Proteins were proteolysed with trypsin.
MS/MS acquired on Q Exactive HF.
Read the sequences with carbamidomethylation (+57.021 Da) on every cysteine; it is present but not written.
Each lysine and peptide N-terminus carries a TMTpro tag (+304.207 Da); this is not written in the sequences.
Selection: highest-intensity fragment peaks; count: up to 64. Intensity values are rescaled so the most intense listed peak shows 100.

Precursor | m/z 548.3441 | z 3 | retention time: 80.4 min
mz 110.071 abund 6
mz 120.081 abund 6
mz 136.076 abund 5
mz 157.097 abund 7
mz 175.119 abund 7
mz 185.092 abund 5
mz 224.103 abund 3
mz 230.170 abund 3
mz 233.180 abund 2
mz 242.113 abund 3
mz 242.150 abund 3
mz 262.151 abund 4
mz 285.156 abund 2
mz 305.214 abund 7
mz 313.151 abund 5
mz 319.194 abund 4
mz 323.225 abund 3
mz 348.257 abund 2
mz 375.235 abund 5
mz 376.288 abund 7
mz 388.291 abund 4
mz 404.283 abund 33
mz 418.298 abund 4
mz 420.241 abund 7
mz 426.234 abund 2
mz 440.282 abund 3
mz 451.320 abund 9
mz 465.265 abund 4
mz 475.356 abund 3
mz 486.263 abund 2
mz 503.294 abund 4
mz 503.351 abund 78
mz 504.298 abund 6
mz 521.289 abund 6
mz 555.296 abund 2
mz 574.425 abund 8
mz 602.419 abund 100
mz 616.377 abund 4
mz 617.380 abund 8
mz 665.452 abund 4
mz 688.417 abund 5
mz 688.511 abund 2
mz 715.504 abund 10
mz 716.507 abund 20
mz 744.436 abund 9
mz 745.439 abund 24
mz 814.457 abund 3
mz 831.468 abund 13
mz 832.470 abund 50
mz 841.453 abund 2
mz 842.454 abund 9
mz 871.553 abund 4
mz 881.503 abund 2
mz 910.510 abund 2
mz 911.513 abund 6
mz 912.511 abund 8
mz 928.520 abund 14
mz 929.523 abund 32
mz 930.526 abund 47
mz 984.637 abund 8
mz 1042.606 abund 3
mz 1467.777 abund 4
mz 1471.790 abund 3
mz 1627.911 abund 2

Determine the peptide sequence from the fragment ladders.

The 3+ precursor ion, m/z 548.3441, has neutral mass 1642.010 Da.

Stepping through the y ions from the C-terminus, beginning from water plus a proton (19.018):
y1 175.119: +156.101 = R
y2 262.151: +87.032 = S
y3 375.235: +113.084 = L/I
y4 503.294: +128.059 = Q
y5 616.377: +113.083 = L/I
y ion 744.436: +128.059 = a gap, perhaps Q, or A + G
y ion 831.468: +87.032 = S
y ion 928.520: +97.052 = P
End of the y ladder to MH+: 714.50 = unidentified residues

Series: b; read from: N-terminus; start: a proton (1.007):
b1 404.283: +403.276 = V with the terminal +304.21
b2 503.351: +99.068 = V
b3 602.419: +99.068 = V
b4 715.504: +113.085 = L/I

Partial sequence: VVVLPS[128.059 Da]LQLSR. Read L as L or I.

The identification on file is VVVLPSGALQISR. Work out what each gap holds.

128.059: GA, 128.059 by calculation
The peptide's calculated mass is 1642.010 Da.

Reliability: confident
What each peak is: 175.119 (y1 +R) | 262.151 (y2 +S) | 375.235 (y3 +I) | 503.294 (y4 +Q) | 616.377 (y5 +L) | 744.436 (y7 +GA) | 831.468 (y8 +S) | 928.520 (y9 +P) | 404.283 (b1 +V) | 503.351 (b2 +V) | 602.419 (b3 +V) | 715.504 (b4 +L) | 486.263 (y4-NH3) | 910.510 (y9-H2O) | 376.288 (a1) | 475.356 (a2) | 574.425 (a3) | 157.097 (internal PS-CO) | 185.092 (internal PS) | 224.103 (internal PSG-H2O) | 242.113 (internal PSG) | 242.150 (internal LQ) | 313.151 (internal PSGA) | 426.234 (internal PSGAL) | 305.214 (tag ion)